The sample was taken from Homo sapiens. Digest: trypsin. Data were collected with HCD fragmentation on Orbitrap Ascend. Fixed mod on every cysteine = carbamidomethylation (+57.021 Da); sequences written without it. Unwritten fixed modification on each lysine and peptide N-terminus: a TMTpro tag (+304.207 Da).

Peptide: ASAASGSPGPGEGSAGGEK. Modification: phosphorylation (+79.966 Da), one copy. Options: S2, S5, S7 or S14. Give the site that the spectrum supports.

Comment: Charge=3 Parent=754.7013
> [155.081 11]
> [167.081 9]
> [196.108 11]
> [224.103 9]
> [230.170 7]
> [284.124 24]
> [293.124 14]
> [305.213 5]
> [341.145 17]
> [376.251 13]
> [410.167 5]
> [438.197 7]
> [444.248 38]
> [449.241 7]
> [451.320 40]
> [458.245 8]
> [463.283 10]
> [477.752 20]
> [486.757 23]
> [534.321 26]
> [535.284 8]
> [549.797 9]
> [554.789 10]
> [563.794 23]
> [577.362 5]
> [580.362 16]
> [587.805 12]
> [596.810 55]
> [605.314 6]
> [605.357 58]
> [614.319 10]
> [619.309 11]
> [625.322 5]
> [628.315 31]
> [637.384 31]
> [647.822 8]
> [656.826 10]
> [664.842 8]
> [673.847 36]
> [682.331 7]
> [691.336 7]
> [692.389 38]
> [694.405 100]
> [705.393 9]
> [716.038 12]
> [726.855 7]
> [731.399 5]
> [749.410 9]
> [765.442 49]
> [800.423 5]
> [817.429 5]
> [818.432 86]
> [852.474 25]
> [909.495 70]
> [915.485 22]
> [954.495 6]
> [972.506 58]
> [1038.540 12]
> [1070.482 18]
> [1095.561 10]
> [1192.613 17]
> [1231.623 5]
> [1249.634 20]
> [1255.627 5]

S7 accounts for b5+ at 692.389 and b6+ at 749.410, which S5 cannot do. S7 accounts for b3+ at 534.321, b4+ at 605.357 and b5+ at 692.389, which S2 cannot do. The fragment evidence, y10++ at 596.810, y12++ at 673.847 and y7+ at 909.495, agrees with S7 but not with S14. S7 is the site: ASAASGS[Phospho]PGPGEGSAGGEK.

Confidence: 99%
Annotated peaks: y4+ = 694.405 | b7-H3PO4+ = 818.432 | y7+ = 909.495 | b9-H3PO4+ = 972.506 | b4+ = 605.357 | y10++ = 596.810 | y5+ = 765.442 | y1+ = 451.320 | b5+ = 692.389 | y12++ = 673.847 | y3+ = 637.384 | b3+ = 534.321 | y6+ = 852.474 | internal PGE = 284.124 | b8-H3PO4+ = 915.485 | y11+ = 1249.634 | b9+ = 1070.482 | y10+ = 1192.613 | internal GPGE = 341.145 | y2+ = 580.362 | b1+ = 376.251 | y8+ = 1038.540 | y10-H2O++ = 587.805 | internal PG = 155.081 | y9+ = 1095.561 | b2+ = 463.283 | b6+ = 749.410 | y12-H2O++ = 664.842 | internal PGPGE = 438.197 | y11++ = 625.322 | b12-H3PO4+ = 1255.627 | cleaved tag = 305.213 | y11-H2O+ = 1231.623 | b6-H2O+ = 731.399 | a4+ = 577.362